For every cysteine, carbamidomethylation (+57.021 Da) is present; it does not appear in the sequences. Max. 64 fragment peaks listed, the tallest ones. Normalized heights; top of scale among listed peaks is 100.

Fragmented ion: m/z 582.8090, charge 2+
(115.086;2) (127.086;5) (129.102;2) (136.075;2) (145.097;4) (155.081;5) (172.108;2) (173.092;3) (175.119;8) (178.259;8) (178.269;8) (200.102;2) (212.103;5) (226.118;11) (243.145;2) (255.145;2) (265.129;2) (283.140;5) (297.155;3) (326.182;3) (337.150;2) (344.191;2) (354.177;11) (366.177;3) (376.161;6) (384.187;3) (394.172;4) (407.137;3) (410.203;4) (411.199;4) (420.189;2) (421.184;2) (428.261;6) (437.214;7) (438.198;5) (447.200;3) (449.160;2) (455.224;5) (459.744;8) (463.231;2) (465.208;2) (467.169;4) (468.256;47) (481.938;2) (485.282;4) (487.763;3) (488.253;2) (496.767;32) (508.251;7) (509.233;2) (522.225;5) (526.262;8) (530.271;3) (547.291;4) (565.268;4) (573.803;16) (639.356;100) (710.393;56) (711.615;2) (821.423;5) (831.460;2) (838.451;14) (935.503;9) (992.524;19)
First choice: ATGPQAGPGPGVR (99%)
Modified residues: none
Elemental formula: C49H81N17O16
Error: -1.1 ppm
Bonds covered: 9 of 12
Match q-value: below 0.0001
Neutral mass: 1163.603 Da
Order not fixed by the main ion series: G7-P8, P10-V12
Labelled peaks:
639.356 y7
710.393 y8
468.256 y10^2
496.767 y11^2
992.524 y11
573.803 precursor-18^2
838.451 y9
226.118 PQ internal
354.177 GPQA internal
935.503 y10
175.119 y1
459.744 y10-17^2
526.262 b6
437.214 b5-18
508.251 b6-18
428.261 y4
283.140 GPQ internal
455.224 b5
212.103 b3-18
821.423 y9-17
155.081 b2-18
438.198 b5-17
145.097 a2
547.291 y12^2
565.268 b7-18
485.282 y5
173.092 b2
297.155 PQA internal
384.187 TGPQ internal
509.233 b6-17
172.108 QA-28 internal
488.253 y11-17^2
200.102 QA internal

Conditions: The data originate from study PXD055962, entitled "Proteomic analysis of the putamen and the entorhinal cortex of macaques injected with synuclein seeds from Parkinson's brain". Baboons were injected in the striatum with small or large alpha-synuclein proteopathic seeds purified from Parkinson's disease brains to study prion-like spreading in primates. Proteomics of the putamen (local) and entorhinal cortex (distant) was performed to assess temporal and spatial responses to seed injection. Experimental condition: organism: Papio (baboon). Proteins were digested with trypsin. The fragmentation method was HCD, and the measurements were made on Orbitrap Fusion Lumos.